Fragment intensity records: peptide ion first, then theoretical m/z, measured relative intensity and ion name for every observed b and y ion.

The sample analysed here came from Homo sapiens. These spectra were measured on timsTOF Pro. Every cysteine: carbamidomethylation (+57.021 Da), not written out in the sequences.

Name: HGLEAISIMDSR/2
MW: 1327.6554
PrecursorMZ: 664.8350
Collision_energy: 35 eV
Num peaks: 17
262.1510 65 y2
308.1717 70 b3
377.1779 100 y3
437.2143 56 b4
508.2184 20 y4
508.2514 33 b5
621.3025 35 y5
621.3355 25 b6
708.3345 10 y6
708.3675 21 b7
821.4186 23 y7
821.4516 26 b8
892.4557 50 y8
1021.4983 11 y9
1067.5190 23 b10
1134.5823 16 y10
1191.6038 29 y11

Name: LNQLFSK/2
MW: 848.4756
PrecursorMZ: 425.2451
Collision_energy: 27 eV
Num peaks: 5
356.1928 78 b3
381.2133 100 y3
494.2973 69 y4
622.3559 57 y5
736.3988 92 y6

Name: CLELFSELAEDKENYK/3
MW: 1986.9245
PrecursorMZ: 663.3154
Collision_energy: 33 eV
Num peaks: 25
274.1220 100 b2
310.1761 39 y2
403.1646 82 b3
424.2191 48 y3
516.2487 23 b4
553.2617 24 y4
555.2773 47 y9^2
619.7986 38 y10^2
663.3146 73 y11^2
663.3171 40 b5
681.3566 93 y5
718.3423 22 b12^2
736.8488 45 y12^2
750.3491 9 b6
793.3909 52 y13^2
796.3835 33 y6
857.9122 52 y14^2
879.3917 41 b7
914.4542 58 y15^2
925.4261 49 y7
992.4758 30 b8
996.4633 49 y8
1109.5474 36 y9
1238.5900 28 y10
1325.6219 18 y11

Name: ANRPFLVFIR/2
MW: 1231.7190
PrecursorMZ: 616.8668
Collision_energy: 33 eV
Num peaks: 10
342.1884 37 b3
534.3398 55 y4
586.3096 24 b5
647.4239 31 y5
699.3937 33 b6
794.4923 44 y6
798.4621 43 b7
891.5451 100 y7
945.5305 6 b8
1058.6145 53 b9

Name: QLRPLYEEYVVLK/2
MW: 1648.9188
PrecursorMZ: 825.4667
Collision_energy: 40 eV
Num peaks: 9
359.2653 28 y3
458.3337 100 y4
750.4396 46 y6
771.4512 55 b6
900.4938 60 b7
1029.5364 94 b8
1192.5997 48 b9
1291.6681 34 b10
1390.7366 17 b11

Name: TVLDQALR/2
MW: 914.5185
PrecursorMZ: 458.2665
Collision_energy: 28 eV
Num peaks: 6
201.1234 41 b2
359.2401 32 y3
487.2987 59 y4
602.3256 100 y5
715.4097 91 y6
814.4781 22 y7

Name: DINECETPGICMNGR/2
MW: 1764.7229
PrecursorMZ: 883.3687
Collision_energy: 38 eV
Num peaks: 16
343.1612 56 b3
346.1833 68 y3
472.2038 56 b4
477.2238 66 y4
632.2344 26 b5
637.2545 70 y5
761.2770 52 b6
807.3600 100 y7
862.3247 60 b7
904.4128 70 y8
959.3775 58 b8
1005.4604 23 y9
1129.4830 60 b10
1134.5031 28 y10
1294.5337 17 y11
1423.5763 16 y12

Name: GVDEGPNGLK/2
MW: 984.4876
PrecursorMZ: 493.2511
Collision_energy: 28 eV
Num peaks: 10
272.1241 37 b3
317.2183 49 y3
401.1667 70 b4
458.1881 28 b5
528.3140 60 y5
585.3355 48 y6
714.3781 20 y7
726.3053 41 b8
829.4050 100 y8
839.3893 25 b9

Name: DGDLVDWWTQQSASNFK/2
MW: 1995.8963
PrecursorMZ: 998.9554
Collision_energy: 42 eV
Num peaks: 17
288.0826 100 b3
401.1667 67 b4
408.2242 94 y3
495.2562 70 y4
500.2351 71 b5
566.2933 64 y5
615.2620 97 b6
653.3253 89 y6
781.3839 74 y7
801.3414 82 b7
909.4424 70 y8
987.4207 64 b8
1010.4902 93 y9
1088.4684 41 b9
1196.5695 23 y10
1382.6488 29 y11
1497.6757 38 y12

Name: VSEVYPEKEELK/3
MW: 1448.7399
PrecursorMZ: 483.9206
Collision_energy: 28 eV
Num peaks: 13
260.1969 76 y2
316.1503 75 b3
389.2395 56 y3
436.7398 55 y7^2
518.2715 56 y8^2
518.2820 38 y4
567.8057 87 y9^2
646.3770 16 y5
675.8430 83 y11^2
775.4196 33 y6
872.4724 100 y7
1035.5356 67 y8
1134.6041 45 y9

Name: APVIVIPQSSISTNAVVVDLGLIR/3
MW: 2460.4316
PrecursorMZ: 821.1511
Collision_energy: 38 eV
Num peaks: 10
480.3181 100 b5
593.4021 36 b6
686.4196 26 y6
785.4880 48 y7
884.5564 34 y8
905.5455 31 b9
983.6248 52 y9
1054.6619 24 y10
1168.7048 32 y11
1192.6936 27 b12

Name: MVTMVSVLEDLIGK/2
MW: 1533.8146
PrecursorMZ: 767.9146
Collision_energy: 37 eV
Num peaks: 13
204.1343 70 y2
332.1638 63 b3
430.3024 60 y4
463.2043 63 b4
562.2728 91 b5
674.3719 59 y6
787.4560 34 y7
861.4573 99 b8
886.5244 41 y8
973.5565 53 y9
990.4999 100 b9
1072.6249 69 y10
1304.7130 57 y12